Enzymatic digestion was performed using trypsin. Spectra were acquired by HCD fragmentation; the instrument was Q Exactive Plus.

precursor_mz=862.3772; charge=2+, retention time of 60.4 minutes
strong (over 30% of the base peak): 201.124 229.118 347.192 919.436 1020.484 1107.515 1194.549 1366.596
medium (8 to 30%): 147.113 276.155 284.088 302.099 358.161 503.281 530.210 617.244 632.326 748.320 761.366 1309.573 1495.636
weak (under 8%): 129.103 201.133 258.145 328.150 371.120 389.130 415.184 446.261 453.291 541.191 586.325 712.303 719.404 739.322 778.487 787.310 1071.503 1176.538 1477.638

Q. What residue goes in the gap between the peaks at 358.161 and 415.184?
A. Subtraction gives 57.023, which matches the residue mass of glycine (G) (57.021).

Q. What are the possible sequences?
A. DIEGDSSTGTEEGVAEK
Posterior probability: 99%

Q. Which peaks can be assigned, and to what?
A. y1 147.113, y2 276.155, y3 347.192, y4 446.261, y5 503.281, y6 632.326, y7 761.366, y9 919.436, y10 1020.484, y11 1107.515, y12 1194.549, y13 1309.573, y14 1366.596, y15 1495.636, y15++ 748.320, b2 229.118, b3 358.161, b4 415.184, b5 530.210, b6 617.244, y1-H2O 129.103, y2-H2O 258.145, y12-H2O 1176.538, y15-H2O 1477.638, y15-H2O++ 739.322, b8-H2O 787.310, a2 201.124, int. EGD-H2O 284.088, int. EGD 302.099, int. EGDS 389.130